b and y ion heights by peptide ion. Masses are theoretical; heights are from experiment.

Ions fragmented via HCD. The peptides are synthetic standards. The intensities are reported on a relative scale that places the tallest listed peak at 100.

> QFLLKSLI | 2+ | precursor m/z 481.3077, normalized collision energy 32
132.102 <100> (y1)
245.186 <26> (y2)
276.134 <26> (b2)
343.744 <5> (y6 2+)
389.218 <23> (b3)
415.760 <21> (b7 2+)
460.313 <100> (y4)
573.397 <73> (y5)
686.481 <49> (y6)
717.429 <4> (b6)
833.549 <9> (y7)

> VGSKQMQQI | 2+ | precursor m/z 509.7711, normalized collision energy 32
132.102 <100> (y1)
157.097 <51> (b2)
244.129 <16> (b3)
260.160 <38> (y2)
372.224 <14> (b4)
380.195 <31> (b7 2+)
444.224 <14> (b8 2+)
500.283 <67> (b5)
631.323 <75> (b6)
759.382 <99> (b7)
862.445 <27> (y7)
887.440 <38> (b8)
919.467 <45> (y8)

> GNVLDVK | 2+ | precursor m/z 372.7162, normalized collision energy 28
147.113 <47> (y1)
172.072 <85> (b2)
237.650 <2> (y4 2+)
246.181 <100> (y2)
271.140 <13> (b3)
287.184 <3> (y5 2+)
361.208 <82> (y3)
474.292 <97> (y4)
573.361 <64> (y5)

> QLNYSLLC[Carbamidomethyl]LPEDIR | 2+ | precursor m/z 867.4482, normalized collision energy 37
175.119 <17> (y1)
242.150 <14> (b2)
288.203 <100> (y2)
356.193 <10> (b3)
403.230 <6> (y3)
629.325 <27> (y5)
742.409 <10> (y6)
902.440 <22> (y7)
1015.524 <21> (y8)
1128.608 <11> (y9)
1215.640 <17> (y10)
1378.703 <6> (y11)
1492.746 <8> (y12)